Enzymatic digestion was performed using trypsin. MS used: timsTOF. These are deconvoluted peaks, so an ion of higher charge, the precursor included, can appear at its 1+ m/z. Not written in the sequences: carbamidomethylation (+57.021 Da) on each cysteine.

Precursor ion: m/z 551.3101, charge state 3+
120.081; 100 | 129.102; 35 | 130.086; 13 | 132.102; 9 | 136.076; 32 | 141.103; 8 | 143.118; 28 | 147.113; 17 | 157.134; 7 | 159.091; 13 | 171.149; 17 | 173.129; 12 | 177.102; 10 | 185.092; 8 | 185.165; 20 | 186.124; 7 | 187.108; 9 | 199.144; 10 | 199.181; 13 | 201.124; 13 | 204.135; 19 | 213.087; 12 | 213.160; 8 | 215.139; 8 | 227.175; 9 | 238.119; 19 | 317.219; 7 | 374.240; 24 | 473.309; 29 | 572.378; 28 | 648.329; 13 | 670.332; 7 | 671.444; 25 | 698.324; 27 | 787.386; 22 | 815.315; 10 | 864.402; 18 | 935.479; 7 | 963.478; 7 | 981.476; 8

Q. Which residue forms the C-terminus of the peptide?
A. The residue is lysine (K).

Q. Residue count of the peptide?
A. 16 residues.

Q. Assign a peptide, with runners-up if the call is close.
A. GLHQDFPSVVVVGLGK [0.99]

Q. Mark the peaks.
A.
120.08,imm F
129.10,y1-H2O
130.09,y1-NH3
143.12,a2
147.11,y1
171.15,VV-CO internal
185.09,PS internal
186.12,y2-H2O
187.11,y2-NH3
199.14,VV internal
204.14,y2
317.22,y3
374.24,y4
473.31,y5
572.38,y6
670.33,a6
671.44,y7
698.32,b6
864.40,b8-H2O
963.48,b9-H2O
981.48,b9

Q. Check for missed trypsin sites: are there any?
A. There are none.

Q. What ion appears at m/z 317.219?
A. Ion y3 is the peak at m/z 317.219: the last 3 residues (LGK), charge 1+.

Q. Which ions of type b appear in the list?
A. b6 and b9.

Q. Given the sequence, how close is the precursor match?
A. The m/z calculates to 551.3104, so the error is -0.5 ppm.